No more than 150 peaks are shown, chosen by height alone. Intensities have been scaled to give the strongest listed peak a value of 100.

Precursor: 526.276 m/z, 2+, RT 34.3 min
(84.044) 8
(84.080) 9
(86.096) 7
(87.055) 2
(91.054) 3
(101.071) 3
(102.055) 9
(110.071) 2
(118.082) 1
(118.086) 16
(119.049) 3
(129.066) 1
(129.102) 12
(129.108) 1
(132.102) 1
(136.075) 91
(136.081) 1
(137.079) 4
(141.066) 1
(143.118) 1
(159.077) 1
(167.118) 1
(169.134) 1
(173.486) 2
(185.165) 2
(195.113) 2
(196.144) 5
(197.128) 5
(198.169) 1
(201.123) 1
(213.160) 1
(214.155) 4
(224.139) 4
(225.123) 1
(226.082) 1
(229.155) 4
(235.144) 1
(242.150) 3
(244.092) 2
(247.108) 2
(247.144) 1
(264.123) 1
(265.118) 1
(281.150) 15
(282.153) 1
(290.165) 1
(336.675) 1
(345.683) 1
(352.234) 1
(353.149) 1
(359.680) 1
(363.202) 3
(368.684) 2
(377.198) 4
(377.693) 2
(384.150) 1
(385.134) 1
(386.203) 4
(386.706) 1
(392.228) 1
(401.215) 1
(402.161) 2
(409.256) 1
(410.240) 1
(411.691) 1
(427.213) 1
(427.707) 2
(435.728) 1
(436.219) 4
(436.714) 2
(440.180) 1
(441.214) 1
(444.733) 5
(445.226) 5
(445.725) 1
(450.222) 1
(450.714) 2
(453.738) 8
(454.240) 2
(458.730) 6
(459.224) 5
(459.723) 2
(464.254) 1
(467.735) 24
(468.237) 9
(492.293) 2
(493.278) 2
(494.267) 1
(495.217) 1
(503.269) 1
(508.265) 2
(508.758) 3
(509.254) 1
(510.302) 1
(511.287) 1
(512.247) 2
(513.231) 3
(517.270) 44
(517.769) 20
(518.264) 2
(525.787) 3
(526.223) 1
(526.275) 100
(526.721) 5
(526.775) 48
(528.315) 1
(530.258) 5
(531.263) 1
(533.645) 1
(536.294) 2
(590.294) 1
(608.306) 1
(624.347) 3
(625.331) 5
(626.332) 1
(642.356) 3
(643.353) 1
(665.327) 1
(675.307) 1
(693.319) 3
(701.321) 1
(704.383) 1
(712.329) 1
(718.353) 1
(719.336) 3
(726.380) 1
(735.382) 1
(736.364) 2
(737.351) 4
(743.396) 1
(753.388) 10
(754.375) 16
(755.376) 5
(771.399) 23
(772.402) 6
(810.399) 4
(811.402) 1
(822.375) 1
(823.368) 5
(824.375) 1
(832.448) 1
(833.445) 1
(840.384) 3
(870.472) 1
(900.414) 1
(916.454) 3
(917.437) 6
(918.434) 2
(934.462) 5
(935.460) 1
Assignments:
526.275 → prec^2+
136.075 → immonium Y
526.775 → prec^2+ M+1
517.270 → prec-H2O^2+
467.735 → b8^2+
771.399 → b7
517.769 → prec-H2O^2+ M+1
118.086 → y1
754.375 → b7-NH3
281.150 → y2
753.388 → b7-H2O
84.080 → immonium K-NH3
102.055 → immonium E
468.237 → b8^2+ M+1
84.044 → immonium E-H2O
86.096 → immonium L/I
458.730 → b8-H2O^2+
917.437 → b8-NH3
772.402 → b7 M+1
934.462 → b8
459.224 → b8-NH3^2+
625.331 → b6-NH3
755.376 → b7-NH3 M+1
810.399 → y7
214.155 → a2
377.198 → b7-H2O^2+
386.203 → b7^2+
137.079 → immonium Y M+1
224.139 → b2-H2O
916.454 → b8-H2O
242.150 → b2
624.347 → b6-H2O
101.071 → a1
642.356 → b6
402.161 → int. GTNE
459.723 → b8-NH3^2+ M+1
377.693 → b7-NH3^2+
87.055 → immonium N
244.092 → int. NE
918.434 → b8-NH3 M+1
401.215 → int. KGTN
528.315 → b5
511.287 → b5-NH3
141.066 → int. GT-H2O
225.123 → b2-NH3
935.460 → b8 M+1
811.402 → y7 M+1
510.302 → b5-H2O
282.153 → y2 M+1
352.234 → b3-H2O
410.240 → b4-NH3
386.706 → b7^2+ M+1
226.082 → int. NE-H2O
626.332 → b6-NH3 M+1
159.077 → int. GT
409.256 → b4-H2O
Top hit: QLKGTNEYV
Est. probability: 99%
Elemental formula: C46H74N12O16
Cleavages seen: 5 of 8
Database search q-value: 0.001
Source protein: Protocadherin Fat 4 (FAT4, Q6V0I7)
Protein positions: 3287-3295
Order not shown by the fragments: Q1-L2, K3-T5

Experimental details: The sample analysed here came from Homo sapiens. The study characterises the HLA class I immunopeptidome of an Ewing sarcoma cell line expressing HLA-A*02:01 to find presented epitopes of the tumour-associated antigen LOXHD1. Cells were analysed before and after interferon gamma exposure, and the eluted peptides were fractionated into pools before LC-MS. Enzyme field: none; sample not digested. Instrument: Orbitrap Fusion (fragmentation by HCD).